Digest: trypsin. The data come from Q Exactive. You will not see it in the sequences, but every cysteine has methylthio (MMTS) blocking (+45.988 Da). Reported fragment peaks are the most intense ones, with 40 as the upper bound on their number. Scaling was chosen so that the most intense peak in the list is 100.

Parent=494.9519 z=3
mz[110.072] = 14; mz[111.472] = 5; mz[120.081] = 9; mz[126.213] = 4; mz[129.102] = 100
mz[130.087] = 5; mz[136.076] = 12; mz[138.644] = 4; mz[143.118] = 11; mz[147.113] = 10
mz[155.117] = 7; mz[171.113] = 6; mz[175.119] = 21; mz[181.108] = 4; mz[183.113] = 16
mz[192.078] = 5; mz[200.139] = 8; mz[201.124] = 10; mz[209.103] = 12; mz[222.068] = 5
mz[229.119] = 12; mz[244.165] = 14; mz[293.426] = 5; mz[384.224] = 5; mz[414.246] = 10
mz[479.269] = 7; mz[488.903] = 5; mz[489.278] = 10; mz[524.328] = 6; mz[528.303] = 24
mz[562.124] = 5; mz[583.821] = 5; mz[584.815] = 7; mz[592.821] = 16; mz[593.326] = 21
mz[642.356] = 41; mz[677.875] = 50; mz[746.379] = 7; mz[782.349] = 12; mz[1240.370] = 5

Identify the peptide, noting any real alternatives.
KAVEVETNAPIRR (99%)

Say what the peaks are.
175.12 (y1) | 183.11 (b2-NH3) | 200.14 (b2) | 414.25 (y7++) | 489.28 (prec-NH3+++) | 524.33 (y4-NH3) | 528.30 (y9++) | 583.82 (y10-H2O++) | 592.82 (y10++) | 593.33 (y10++ isotope) | 642.36 (y11++) | 677.88 (y12++)

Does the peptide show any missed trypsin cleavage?
Cleavage did not occur after K1 and R12; the total is 2.

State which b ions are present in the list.
b2.

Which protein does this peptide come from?
NADH dehydrogenase [ubiquinone] iron-sulfur protein 7, mitochondrial-like (LOC103511148, A0A1S4EDN7), residues 34 to 46.